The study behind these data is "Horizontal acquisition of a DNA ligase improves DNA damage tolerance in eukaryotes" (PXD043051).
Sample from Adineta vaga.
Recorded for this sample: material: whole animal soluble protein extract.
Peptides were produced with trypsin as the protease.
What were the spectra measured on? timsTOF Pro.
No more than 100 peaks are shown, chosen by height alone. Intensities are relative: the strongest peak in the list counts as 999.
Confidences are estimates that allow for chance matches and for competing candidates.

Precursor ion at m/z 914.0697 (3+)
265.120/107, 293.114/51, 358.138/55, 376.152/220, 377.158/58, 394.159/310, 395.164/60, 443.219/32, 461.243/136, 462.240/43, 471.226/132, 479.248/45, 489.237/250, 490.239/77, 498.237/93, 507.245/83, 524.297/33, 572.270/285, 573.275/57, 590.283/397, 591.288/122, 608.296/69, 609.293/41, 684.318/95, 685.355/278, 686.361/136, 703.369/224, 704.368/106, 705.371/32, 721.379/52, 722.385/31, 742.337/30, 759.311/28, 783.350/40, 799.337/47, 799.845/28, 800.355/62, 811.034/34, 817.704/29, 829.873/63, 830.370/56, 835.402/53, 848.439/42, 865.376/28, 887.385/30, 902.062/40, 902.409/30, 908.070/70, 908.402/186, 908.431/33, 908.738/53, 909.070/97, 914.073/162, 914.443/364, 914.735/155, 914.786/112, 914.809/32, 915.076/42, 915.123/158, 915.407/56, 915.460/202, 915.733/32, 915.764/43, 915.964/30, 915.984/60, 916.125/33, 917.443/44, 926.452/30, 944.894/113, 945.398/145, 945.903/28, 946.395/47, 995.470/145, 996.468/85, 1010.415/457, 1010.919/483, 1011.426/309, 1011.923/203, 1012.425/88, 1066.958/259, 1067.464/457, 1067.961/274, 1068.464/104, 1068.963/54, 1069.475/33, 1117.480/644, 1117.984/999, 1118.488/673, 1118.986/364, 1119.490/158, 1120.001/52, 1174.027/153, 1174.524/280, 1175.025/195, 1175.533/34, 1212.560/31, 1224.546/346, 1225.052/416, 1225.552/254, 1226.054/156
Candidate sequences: {"[Gln->pyro-Glu]-QYTVRLMDDFNYTDPVDGSYTEK": "90%"}
Modified residues: cyclisation to pyroglutamate on the N-terminus; Measured neutral mass: 2739.187 Da; Order taken from the database: Q1-T3, V4-D14, P15-V16, G18-K23
Assigned peaks: 1225.052 [y21-18^2 M+1], 1224.546 [y21-18^2], 394.159 [int(YTE)], 1174.524 [y20-17^2], 1225.552 [y21-18^2 M+2], 489.237 [y9-18^2], 376.152 [b3], 1175.025 [y20-17^2 M+1], 908.402 [p-17^3], 914.073 [p^3], 1226.054 [y21-18^2 M+3], 1174.027 [y20-18^2], 995.470 [y9], 909.070 [p-17^3 M+2], 684.318 [y6], 498.237 [y9^2], 996.468 [y9 M+1], 908.070 [p-18^3], 395.164 [int(YTE) M+1], 377.158 [b3 M+1], 358.138 [b3-18], 908.738 [p-17^3 M+1], 799.337 [y7], 1175.533 [y20-17^2 M+2]